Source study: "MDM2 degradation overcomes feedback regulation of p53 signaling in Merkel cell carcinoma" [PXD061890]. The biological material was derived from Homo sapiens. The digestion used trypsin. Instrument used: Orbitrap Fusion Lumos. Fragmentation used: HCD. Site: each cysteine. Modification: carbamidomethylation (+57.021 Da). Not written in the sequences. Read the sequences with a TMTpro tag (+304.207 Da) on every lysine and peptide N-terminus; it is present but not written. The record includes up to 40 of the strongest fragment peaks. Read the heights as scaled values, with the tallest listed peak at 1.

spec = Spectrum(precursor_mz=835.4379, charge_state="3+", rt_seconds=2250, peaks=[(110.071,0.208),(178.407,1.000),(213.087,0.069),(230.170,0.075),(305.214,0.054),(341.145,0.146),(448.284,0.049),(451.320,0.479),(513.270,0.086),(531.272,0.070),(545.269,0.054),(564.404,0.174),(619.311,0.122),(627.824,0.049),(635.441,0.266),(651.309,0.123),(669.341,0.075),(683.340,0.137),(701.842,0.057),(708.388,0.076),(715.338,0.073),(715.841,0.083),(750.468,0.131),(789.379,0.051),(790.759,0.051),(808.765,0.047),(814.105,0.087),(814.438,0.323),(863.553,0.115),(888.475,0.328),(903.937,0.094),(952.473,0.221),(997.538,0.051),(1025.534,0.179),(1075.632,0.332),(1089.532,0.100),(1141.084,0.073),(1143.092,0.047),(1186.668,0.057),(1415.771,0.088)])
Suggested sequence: M[Oxidation]NGTLDHPDQPDLDAIK
Confidence: very strong
Modifications: oxidation on M1 | Theoretical neutral mass: 2503.2874 Da | Mass error: +1.8 ppm | Share of listed intensity explained: 58% | Bond coverage: 9 of 16 | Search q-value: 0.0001 | Taxon: Homo sapiens | Neutral mass: 2503.292 Da
Assignments:
m/z 110.071: imm H
m/z 213.087: PD internal
m/z 305.214: cleaved tag
m/z 341.145: PDQ internal
m/z 451.320: y1+
m/z 545.269: b7++
m/z 564.404: y2+
m/z 635.441: y3+
m/z 651.309: b9++
m/z 708.388: y10++
m/z 715.338: b10++
m/z 715.841: b10++ M+1
m/z 750.468: y4+
m/z 814.105: p-CH4SO+++
m/z 863.553: y5+
m/z 888.475: b6-CH4SO+
m/z 952.473: b6+
m/z 1025.534: b7-CH4SO+
m/z 1075.632: y7+
m/z 1089.532: b7+
m/z 1186.668: y8-NH3+
m/z 1415.771: y10+